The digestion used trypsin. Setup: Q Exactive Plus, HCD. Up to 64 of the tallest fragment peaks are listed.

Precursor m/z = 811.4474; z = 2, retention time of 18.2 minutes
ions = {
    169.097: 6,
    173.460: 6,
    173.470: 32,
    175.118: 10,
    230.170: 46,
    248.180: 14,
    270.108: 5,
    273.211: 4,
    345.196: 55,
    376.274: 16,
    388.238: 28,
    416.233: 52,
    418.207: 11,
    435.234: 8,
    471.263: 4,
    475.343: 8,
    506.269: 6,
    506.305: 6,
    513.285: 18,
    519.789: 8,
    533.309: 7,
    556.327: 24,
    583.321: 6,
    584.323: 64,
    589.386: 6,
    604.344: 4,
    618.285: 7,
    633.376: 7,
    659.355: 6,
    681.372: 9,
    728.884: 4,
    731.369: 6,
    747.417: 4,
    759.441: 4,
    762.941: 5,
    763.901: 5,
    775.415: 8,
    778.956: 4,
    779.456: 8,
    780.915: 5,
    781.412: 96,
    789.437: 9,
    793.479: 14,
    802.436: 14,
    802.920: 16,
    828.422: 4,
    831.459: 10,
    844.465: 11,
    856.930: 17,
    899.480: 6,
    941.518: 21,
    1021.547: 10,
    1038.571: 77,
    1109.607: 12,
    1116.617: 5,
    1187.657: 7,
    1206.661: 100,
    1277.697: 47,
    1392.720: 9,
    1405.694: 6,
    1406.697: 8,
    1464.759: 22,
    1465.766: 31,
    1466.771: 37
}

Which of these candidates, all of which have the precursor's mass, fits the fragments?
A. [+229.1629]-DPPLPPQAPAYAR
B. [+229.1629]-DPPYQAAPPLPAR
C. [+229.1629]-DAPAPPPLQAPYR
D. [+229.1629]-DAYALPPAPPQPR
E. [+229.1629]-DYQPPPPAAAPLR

The answer is C. Matched b and y fragment ions: 3 for A, 3 for B, 19 for C, 5 for D and 3 for E.

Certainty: 99%
Peak annotations: 1206.66 y11, 1038.57 y9, 584.32 b4, 345.20 b1, 416.23 b2, 1277.70 y12, 230.17 tag ion, 388.24 a2, 556.33 a4, 941.52 y8, 513.29 b3, 802.44 p-H2O^2, 1109.61 y10, 844.47 y7, 418.21 y3-NH3, 1021.55 y9-NH3, 175.12 y1, 681.37 b5, 519.79 y9^2, 435.23 y3, 533.31 int. PPPLQ, 1187.66 b10, 169.10 int. AP, 506.27 y4, 1116.62 b9, 747.42 y6, 471.26 y8^2, 604.34 int. PPPLQA